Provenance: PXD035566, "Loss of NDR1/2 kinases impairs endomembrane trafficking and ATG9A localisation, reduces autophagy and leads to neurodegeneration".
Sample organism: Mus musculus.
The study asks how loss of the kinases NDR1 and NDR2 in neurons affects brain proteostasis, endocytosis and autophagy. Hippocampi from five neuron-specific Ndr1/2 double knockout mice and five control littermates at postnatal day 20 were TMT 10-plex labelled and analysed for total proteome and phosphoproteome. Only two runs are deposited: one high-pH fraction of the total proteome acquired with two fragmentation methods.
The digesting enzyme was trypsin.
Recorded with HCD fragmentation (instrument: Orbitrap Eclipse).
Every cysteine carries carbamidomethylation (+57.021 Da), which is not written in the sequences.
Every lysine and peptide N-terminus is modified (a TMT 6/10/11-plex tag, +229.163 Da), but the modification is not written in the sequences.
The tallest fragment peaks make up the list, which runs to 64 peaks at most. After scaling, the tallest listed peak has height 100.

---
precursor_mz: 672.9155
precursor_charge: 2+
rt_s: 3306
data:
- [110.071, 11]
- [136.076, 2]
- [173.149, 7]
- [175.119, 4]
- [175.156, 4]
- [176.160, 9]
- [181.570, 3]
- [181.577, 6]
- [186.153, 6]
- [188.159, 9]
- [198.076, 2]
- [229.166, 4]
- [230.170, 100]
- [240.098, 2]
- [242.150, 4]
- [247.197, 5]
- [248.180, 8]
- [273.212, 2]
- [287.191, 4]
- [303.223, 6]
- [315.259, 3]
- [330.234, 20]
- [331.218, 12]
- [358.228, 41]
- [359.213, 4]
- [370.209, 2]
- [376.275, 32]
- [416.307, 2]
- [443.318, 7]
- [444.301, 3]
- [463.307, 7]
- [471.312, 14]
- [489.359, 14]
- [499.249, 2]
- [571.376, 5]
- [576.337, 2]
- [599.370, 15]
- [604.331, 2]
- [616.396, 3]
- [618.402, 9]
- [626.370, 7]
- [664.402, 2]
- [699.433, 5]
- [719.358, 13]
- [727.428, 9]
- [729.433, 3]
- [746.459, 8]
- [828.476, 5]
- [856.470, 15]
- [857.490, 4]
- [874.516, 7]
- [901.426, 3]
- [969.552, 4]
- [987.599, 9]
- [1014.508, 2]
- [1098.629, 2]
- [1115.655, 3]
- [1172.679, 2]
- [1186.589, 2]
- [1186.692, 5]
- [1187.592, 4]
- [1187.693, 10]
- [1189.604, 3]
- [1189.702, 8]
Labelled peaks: 230.170 = tag ion; 242.150 = internal-LQ; 330.234 = a1; 358.228 = b1; 370.209 = internal-LQQ; 376.275 = y1; 443.318 = a2; 471.312 = b2; 489.359 = y2; 499.249 = internal-LQQE; 571.376 = a3; 599.370 = b3; 618.402 = y3; 664.402 = p-NH3 2+; 699.433 = a4; 727.428 = b4; 729.433 = y4-NH3; 746.459 = y4; 828.476 = a5; 856.470 = b5; 857.490 = y5-NH3; 874.516 = y5; 969.552 = b6; 987.599 = y6
Likeliest peptide: QLQQELK (secure)
Mods: only the fixed ones | Formula: C54[13C]8H107N13[15N]2O17 | Calculated monoisotopic mass: 1343.8178 Da | Intensity explained: 63% | Bond coverage: 6 of 6 | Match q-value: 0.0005 | Observed mass: 1343.816 Da | Order not fixed by the main ion series: none
Probable second peptide in the scan: TLCDYSK, 2+, precursor 672.87. Ions: 444.301 = b2; 463.307 = y2; 604.331 = b3; 626.370 = y3; 719.358 = b4; 901.426 = y5; 1014.508 = y6